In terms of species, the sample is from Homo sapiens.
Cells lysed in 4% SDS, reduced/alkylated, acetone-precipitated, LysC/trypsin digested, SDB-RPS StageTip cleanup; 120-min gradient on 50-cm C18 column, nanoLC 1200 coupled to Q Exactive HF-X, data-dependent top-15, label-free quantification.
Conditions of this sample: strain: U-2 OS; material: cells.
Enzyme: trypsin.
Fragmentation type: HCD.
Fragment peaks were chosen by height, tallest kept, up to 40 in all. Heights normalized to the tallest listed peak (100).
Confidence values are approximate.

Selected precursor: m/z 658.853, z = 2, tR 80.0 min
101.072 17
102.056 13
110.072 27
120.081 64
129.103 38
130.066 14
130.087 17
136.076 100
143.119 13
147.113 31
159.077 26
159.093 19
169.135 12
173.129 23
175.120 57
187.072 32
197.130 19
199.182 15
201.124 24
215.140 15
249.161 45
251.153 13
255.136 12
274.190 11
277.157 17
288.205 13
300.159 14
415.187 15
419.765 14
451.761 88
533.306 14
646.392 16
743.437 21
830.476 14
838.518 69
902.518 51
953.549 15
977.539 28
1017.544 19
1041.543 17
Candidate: N[Deamidated]ALDPM[Oxidation]SVLLAR (low, 40%)
Neutral mass: 1315.691 Da
Peak annotations: 159.077 (a(2)) | 175.120 (y(1)) | 187.072 (b(2)) | 300.159 (b(3)) | 415.187 (b(4)) | 419.765 (y(8)-CH4SO^2+) | 451.761 (y(8)^2+) | 838.518 (y(8)-CH4SO) | 902.518 (y(8)) | 953.549 (y(9)-CH4SO) | 1017.544 (y(9))